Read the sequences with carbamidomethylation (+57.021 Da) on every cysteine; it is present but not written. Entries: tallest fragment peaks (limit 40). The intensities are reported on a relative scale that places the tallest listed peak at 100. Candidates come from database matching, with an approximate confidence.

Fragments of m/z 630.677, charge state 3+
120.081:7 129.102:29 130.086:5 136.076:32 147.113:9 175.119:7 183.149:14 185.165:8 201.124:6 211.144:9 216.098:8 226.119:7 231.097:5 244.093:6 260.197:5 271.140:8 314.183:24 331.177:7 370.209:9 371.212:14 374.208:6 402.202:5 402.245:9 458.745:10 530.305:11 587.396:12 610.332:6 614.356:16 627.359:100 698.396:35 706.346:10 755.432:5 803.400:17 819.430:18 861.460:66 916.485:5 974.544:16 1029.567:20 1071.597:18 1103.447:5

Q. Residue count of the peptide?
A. Peptide length = 16 residues.

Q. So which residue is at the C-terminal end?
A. Arginine, symbol R.

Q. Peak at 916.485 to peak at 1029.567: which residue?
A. The interval measures 113.082 and matches leucine or isoleucine (L/I), residue mass 113.084.

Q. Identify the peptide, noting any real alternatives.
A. VTM(+15.99)KTEIPLYAPQLNR (0.99)

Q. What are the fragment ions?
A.
136.076 imm(Y)
175.119 y1
183.149 int(IP-28)
201.124 b2
211.144 int(IP)
226.119 int(PQ)
231.097 int(TE)
314.183 y5^2
374.208 int(PLY)
402.245 y3
458.745 b8^2
530.305 y4
610.332 y5-17
627.359 y5
698.396 y6
706.346 b6
755.432 b7-64
819.430 b7
861.460 y7
916.485 b8
974.544 y8
1029.567 b9
1071.597 y9

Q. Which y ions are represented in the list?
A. y1, y3, y4, y5, y6, y7, y8 and y9.

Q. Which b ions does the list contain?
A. b2, b6, b7, b8 and b9.